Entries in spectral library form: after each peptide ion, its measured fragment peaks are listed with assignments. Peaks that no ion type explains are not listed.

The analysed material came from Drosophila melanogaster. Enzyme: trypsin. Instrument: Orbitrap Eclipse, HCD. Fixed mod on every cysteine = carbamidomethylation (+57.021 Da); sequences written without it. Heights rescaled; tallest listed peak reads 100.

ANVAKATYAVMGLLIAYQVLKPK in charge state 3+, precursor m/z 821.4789
169.061 16 b2-NH3
171.113 16 internal-VA
185.164 27 internal-VL-CO
186.087 47 b2
200.139 20 internal-AK
213.159 37 internal-VL
226.155 12 y2-H2O
244.165 76 y2
284.197 37 y5-NH3++
285.156 35 b3
292.129 16 internal-YQ
339.164 16 b4-NH3
341.217 19 internal-QVL
356.194 20 b4
363.165 21 internal-AYQ
372.260 27 y3
391.198 20 internal-YQV
462.234 31 internal-AYQV
485.344 19 y4
495.273 22 b10++
580.795 16 b12-NH3++
584.414 28 y5
589.304 96 b12++
645.847 28 b13++
646.350 32 b13++ 13C
702.388 19 b14++
712.468 20 y6
875.532 61 y7
890.469 67 b9
946.568 100 y8
989.541 76 b10
1042.621 17 y9-NH3
1059.653 85 y9
1172.736 45 y10
1177.598 88 b12
1290.686 32 b13
1342.839 34 y12
Confidence in the match: high

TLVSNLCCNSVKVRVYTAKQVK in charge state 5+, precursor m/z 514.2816
159.113 9 internal-VS-CO
185.165 7 internal-LV-CO
187.108 7 internal-VS
187.144 100 a2
197.129 4 b2-H2O
200.139 12 internal-AK
202.082 16 internal-SN
213.160 4 internal-LV
215.139 33 b2
228.134 6 internal-NL
228.171 3 y2-H2O
246.181 8 y2
274.123 4 internal-LC
283.140 3 internal-VSN-H2O
297.156 4 internal-SNL-H2O
301.151 4 internal-VSN
314.208 7 b3
315.166 10 internal-SNL
329.196 35 y6-NH3++
356.229 4 y3-H2O
357.214 3 y3-NH3
374.240 4 y3
383.230 4 b4-H2O
497.271 7 b5-H2O
540.659 4 y14+++
546.830 3 y9++
594.001 15 y15+++
594.336 22 y15+++ 13C
596.364 6 y10++
628.362 4 b6
647.345 34 y16+++
660.411 12 y11++
685.039 11 y17+++
685.374 19 y17+++ 13C
709.944 5 y12++
710.446 5 y12++ 13C
723.052 7 y18+++
752.063 9 y19+++
752.398 17 y19+++ 13C
753.460 10 y13++
801.478 3 y14-H2O++
801.972 4 y14-NH3++
810.480 15 y14++
881.989 6 y15-NH3++
890.496 20 y15++
961.999 4 y16-NH3++
970.510 18 y16++
1027.051 3 y17++
Confidence in the match: high